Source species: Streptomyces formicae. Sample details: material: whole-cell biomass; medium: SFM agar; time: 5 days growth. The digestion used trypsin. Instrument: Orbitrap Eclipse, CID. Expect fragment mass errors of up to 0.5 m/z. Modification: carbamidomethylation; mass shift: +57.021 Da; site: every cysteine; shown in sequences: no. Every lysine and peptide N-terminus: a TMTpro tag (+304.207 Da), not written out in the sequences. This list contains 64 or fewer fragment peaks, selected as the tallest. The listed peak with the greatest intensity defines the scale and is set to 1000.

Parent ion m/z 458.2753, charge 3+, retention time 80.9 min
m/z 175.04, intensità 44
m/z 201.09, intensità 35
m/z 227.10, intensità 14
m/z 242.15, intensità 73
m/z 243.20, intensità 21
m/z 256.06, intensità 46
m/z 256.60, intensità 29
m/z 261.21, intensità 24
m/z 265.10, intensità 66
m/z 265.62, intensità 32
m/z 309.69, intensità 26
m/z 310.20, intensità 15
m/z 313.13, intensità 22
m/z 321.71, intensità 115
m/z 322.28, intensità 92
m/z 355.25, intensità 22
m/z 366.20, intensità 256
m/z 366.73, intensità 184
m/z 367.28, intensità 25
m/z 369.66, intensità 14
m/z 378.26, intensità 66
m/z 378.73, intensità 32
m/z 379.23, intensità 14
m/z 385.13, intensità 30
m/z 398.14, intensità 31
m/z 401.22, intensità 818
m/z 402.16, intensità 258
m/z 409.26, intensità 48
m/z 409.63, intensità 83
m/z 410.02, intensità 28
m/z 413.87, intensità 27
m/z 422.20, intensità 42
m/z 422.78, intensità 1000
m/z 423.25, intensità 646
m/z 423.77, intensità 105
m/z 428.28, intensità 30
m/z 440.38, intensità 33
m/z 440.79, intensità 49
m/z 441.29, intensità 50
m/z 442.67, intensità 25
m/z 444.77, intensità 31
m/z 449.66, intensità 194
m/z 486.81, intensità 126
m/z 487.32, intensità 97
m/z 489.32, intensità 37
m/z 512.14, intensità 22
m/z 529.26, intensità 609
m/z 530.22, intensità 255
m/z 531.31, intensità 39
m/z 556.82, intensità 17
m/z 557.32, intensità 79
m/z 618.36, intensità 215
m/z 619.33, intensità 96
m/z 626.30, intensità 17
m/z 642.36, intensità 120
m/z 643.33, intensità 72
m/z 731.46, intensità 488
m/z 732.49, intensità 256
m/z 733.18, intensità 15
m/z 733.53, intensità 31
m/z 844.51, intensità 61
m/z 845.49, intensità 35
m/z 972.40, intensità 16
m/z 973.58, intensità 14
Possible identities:
1. IAELLQPER - very strong
Modified residues: only the fixed ones
Molecular formula: C55[13C]7H106N14[15N]2O18
Calculated monoisotopic mass: 1371.8047 Da
Error: -0.4 ppm
Matched intensity: 66%
Source protein: Methionine synthase (KY5_1460c, A0A291Q4M2)
Residues: 1146-1154
Measured neutral mass: 1371.804 Da
Marked peaks:
m/z 175.04, intensità 44 y1
m/z 201.09, intensità 35 y3^2+
m/z 227.10, intensità 14 ?
m/z 242.15, intensità 73 ?
m/z 243.20, intensità 21 ?
m/z 256.06, intensità 46 ?
m/z 256.60, intensità 29 ?
m/z 261.21, intensità 24 ?
m/z 265.10, intensità 66 y4^2+
m/z 265.62, intensità 32 ?
m/z 309.69, intensità 26 ?
m/z 310.20, intensità 15 ?
m/z 313.13, intensità 22 ?
m/z 321.71, intensità 115 y5^2+
m/z 322.28, intensità 92 ?
m/z 355.25, intensità 22 ?
m/z 366.20, intensità 256 b4^2+
m/z 366.73, intensità 184 ?
m/z 367.28, intensità 25 ?
m/z 369.66, intensità 14 ?
m/z 378.26, intensità 66 y6^2+
m/z 378.73, intensità 32 ?
m/z 379.23, intensità 14 ?
m/z 385.13, intensità 30 ?
m/z 398.14, intensità 31 ?
m/z 401.22, intensità 818 y3
m/z 402.16, intensità 258 y3 M+1
m/z 409.26, intensità 48 ?
m/z 409.63, intensità 83 ?
m/z 410.02, intensità 28 ?
m/z 413.87, intensità 27 ?
m/z 422.20, intensità 42 ?
m/z 422.78, intensità 1000 b5^2+
m/z 423.25, intensità 646 ?
m/z 423.77, intensità 105 ?
m/z 428.28, intensità 30 ?
m/z 440.38, intensità 33 ?
m/z 440.79, intensità 49 ?
m/z 441.29, intensità 50 ?
m/z 442.67, intensità 25 y7^2+
m/z 444.77, intensità 31 ?
m/z 449.66, intensità 194 ?
m/z 486.81, intensità 126 b6^2+
m/z 487.32, intensità 97 ?
m/z 489.32, intensità 37 b2
m/z 512.14, intensità 22 ?
m/z 529.26, intensità 609 y4
m/z 530.22, intensità 255 y4 M+1
m/z 531.31, intensità 39 ?
m/z 556.82, intensità 17 ?
m/z 557.32, intensità 79 ?
m/z 618.36, intensità 215 b3
m/z 619.33, intensità 96 b3 M+1
m/z 626.30, intensità 17 ?
m/z 642.36, intensità 120 y5
m/z 643.33, intensità 72 ?
m/z 731.46, intensità 488 b4
m/z 732.49, intensità 256 b4 M+1
m/z 733.18, intensità 15 ?
m/z 733.53, intensità 31 ?
m/z 844.51, intensità 61 b5
m/z 845.49, intensità 35 b5 M+1
m/z 972.40, intensità 16 ?
m/z 973.58, intensità 14 ?